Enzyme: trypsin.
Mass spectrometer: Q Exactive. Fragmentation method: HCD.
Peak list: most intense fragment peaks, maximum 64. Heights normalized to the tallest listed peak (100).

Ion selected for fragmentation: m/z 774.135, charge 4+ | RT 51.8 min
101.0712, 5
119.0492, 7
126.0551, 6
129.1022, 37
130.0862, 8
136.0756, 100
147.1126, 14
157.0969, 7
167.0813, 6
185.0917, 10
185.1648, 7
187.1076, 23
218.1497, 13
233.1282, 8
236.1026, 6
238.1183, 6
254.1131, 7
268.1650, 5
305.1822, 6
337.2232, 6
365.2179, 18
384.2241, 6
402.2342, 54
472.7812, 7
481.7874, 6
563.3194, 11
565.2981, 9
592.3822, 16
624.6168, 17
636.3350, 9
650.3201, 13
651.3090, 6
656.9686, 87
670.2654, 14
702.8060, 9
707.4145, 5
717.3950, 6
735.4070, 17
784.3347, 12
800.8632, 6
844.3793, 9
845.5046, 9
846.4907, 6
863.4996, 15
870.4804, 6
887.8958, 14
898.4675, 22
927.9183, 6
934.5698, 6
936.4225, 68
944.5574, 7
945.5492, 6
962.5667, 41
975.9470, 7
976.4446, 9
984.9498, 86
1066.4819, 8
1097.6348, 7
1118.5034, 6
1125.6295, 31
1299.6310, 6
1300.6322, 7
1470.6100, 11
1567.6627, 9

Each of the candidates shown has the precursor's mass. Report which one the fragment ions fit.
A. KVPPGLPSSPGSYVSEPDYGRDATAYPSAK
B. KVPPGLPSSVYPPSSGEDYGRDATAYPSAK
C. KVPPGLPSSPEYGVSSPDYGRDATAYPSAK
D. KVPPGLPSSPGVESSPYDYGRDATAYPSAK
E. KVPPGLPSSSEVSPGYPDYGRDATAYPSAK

B, namely KVPPGLPSSVYPPSSGEDYGRDATAYPSAK. Ion types: b and y; matched: 10 for A, 22 for B, 10 for C, 10 for D and 10 for E.

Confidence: 99%
Ions assigned:
147.1126: y1
218.1497: y2
305.1822: y3
402.2342: y4
565.2981: y5
636.3350: y6
1299.6310: y12
650.3201: y12²⁺
800.8632: y15²⁺
844.3793: y16²⁺
887.8958: y17²⁺
936.4225: y18²⁺
624.6168: y18³⁺
984.9498: y19²⁺
656.9686: y19³⁺
1066.4819: y20²⁺
592.3822: b6
863.4996: b9
962.5667: b10
481.7874: b10²⁺
1125.6295: b11
563.3194: b11²⁺
129.1022: y1-H2O
130.0862: y1-NH3
384.2241: y4-H2O
927.9183: y18-NH3²⁺
975.9470: y19-H2O²⁺
976.4446: y19-NH3²⁺
944.5574: b10-H2O
472.7812: b10-H2O²⁺
934.5698: a10
1097.6348: a11
157.0969: PS-CO internal
167.0813: PS-H2O internal
185.0917: PS internal
187.1076: SV internal
268.1650: PGL internal
365.2179: PPGL internal
136.0756: Imm-Y
1300.6322: y12 13C